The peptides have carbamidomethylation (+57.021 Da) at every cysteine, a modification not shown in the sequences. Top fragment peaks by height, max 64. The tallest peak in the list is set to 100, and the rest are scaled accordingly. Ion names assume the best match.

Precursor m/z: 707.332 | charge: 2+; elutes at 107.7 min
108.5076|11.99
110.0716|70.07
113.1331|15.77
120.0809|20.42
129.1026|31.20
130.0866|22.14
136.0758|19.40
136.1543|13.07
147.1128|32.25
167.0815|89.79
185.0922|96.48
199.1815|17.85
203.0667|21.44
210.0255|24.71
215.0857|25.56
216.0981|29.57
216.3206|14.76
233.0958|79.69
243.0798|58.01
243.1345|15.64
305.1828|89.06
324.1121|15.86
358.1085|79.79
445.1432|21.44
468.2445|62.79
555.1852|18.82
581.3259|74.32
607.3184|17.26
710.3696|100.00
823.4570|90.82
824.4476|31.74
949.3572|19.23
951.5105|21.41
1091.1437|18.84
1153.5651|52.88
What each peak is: 147.11 -> y(1) +K; 305.18 -> y(3) +SA; 468.24 -> y(4) +Y; 581.33 -> y(5) +L; 710.37 -> y(6) +E; 823.46 -> y(7) +I; 951.51 -> y(8) +Q; 1153.57 -> y(10) +DS; 129.10 -> y(1)-H2O; 130.09 -> y(1)-NH3; 243.08 -> b(2)-H2O; 358.11 -> b(3)-H2O; 445.14 -> b(4)-H2O; 233.10 -> a(2); 203.07 -> int(DS); 216.10 -> int(SQ); 243.13 -> int(IE); 136.08 -> imm(Y)
Interpretation: EMDSQIELYSAK
Confidence: very likely, 85%
PTMs: none
Formula: C60H96N14O23S
Theoretical neutral mass: 1412.6493 Da
Share of listed intensity explained: 63%
Bonds covered: 8 of 11

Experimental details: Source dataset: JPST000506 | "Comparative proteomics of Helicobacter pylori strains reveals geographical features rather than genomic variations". Peptides were generated by digestion with trypsin.